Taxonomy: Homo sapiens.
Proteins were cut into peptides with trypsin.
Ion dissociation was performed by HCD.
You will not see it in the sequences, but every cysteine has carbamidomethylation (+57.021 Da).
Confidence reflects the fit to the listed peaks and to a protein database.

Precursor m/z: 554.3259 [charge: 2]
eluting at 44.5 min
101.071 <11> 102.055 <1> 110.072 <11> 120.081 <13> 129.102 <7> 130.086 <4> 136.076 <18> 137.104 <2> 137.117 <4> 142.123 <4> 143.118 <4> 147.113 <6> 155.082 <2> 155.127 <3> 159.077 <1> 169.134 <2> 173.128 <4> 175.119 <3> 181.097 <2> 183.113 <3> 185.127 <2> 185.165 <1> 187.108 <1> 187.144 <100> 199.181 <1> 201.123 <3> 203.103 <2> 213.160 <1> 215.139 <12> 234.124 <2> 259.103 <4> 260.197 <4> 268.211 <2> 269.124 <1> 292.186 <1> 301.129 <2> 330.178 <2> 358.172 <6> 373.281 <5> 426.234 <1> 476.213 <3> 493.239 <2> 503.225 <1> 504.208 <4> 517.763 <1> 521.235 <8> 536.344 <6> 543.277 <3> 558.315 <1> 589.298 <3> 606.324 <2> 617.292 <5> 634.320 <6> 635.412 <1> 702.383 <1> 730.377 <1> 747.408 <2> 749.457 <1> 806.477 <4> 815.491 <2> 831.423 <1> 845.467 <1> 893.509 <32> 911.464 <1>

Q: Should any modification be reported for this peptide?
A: No modification to report.

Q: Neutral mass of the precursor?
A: 1106.637 Da, the result of (m/z minus 1.00728) times 2.

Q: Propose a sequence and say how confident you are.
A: TISGNVYILK, 99%

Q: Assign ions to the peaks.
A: {"y1-H2O": 129.10, "y1-NH3": 130.09, "immonium Y": 136.08, "y1": 147.11, "internal-IS-CO": 173.13, "internal-IS-H2O": 183.11, "a2": 187.14, "internal-IS": 201.12, "b2": 215.14, "internal-SGN": 259.10, "y2": 260.20, "internal-SGNV": 358.17, "y3": 373.28, "y4": 536.34, "y5": 635.41, "y6": 749.46, "y7": 806.48, "b8-NH3": 831.42, "y8": 893.51}

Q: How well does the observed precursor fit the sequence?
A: The calculated m/z equals 554.3241; accordingly, the error equals +3.3 ppm.

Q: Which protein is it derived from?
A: Mis18-binding protein 1 (MIS18BP1, Q6P0N0), residues 429 to 438.

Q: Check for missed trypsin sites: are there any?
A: No, none.